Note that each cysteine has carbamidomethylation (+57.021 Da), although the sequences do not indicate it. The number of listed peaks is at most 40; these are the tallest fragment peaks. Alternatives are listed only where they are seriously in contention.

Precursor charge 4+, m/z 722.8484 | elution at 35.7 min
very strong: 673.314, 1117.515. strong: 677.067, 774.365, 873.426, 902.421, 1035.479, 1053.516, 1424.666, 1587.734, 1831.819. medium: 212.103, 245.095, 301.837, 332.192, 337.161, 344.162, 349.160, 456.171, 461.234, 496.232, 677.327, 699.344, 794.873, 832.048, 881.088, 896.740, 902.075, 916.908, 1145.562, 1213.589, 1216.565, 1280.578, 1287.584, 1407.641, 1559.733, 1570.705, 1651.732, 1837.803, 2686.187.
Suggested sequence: ALPNHFKENSVYAHYPM[+15.9949]VTPDENAK
Confidence in the match: 90%
PTMs: oxidation on M17 | Elemental formula: C129H190N34O40S | Mass error: +1.6 ppm | Bonds covered: 9 of 24 | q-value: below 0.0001 | Protein's organism: Sordaria macrospora | Measured neutral mass: 2887.364 Da | Order taken from the database: A1-L2, P3-V11, Y12-H14, P16-M17, P20-D21, N23-K25
Peak annotations: 212.103 is internal-PN | 245.095 is internal-PM[+15.9949] | 332.192 is y3 | 337.161 is y6²⁺ | 344.162 is internal-PM[+15.9949]V | 349.160 is internal-PNH | 456.171 is internal-PDEN | 461.234 is y4 | 496.232 is internal-PNHF | 673.314 is y6 | 774.365 is y7 | 873.426 is y8 | 902.075 is y23³⁺ | 1053.516 is y10-CH4SO | 1117.515 is y10 | 1280.578 is y11 | 1424.666 is y13-CH4SO | 1587.734 is y14-CH4SO | 1651.732 is y14

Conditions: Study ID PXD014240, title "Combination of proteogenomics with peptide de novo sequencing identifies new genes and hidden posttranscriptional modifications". The sample comes from Sordaria macrospora. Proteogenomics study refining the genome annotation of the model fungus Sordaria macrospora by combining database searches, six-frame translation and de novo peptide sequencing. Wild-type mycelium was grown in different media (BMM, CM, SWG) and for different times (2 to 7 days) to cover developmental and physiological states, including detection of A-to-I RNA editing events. Sample conditions: strain: R19027 (wild type); genotype: wild type; genome: PRJNA391581; material: mycelium; time: 7 days; medium: BMM liquid medium; method: trypsin digestion, pH 8. The protease used was trypsin.